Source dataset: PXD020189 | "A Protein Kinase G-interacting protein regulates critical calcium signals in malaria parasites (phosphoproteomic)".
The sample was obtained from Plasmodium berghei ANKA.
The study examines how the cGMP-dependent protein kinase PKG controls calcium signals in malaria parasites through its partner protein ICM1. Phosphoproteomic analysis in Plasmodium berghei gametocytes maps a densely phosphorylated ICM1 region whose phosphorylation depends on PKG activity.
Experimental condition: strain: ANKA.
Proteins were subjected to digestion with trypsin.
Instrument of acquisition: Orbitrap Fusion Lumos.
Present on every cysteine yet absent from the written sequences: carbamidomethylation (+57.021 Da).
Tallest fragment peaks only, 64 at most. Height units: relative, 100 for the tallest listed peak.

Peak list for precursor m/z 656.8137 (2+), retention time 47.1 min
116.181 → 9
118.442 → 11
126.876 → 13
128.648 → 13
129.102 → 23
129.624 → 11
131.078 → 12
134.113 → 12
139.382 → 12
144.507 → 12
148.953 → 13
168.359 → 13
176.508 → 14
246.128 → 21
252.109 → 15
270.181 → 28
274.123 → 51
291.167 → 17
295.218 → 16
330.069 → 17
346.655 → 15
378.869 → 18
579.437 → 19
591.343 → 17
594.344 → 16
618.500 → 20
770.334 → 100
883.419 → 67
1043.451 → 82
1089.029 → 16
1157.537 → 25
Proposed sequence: GVICIDSYNSGK
Probability: 90%
Mods: only the fixed ones
Formula: C55H89N15O20S
Monoisotopic mass: 1311.6129 Da
Precursor mass error: -0.0 ppm
Bonds covered: 4 of 11
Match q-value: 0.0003
Protein: Uncharacterized protein (PBANKA_1453000, A0A509AST3)
Protein positions: 32-43
Taxon: Plasmodium berghei
Neutral mass: 1311.613 Da
Annotated peaks:
y7: 770.33
y9: 1043.45
y8: 883.42
IC internal: 274.12
b3: 270.18
a2: 129.10
IC-CO internal: 246.13
y3: 291.17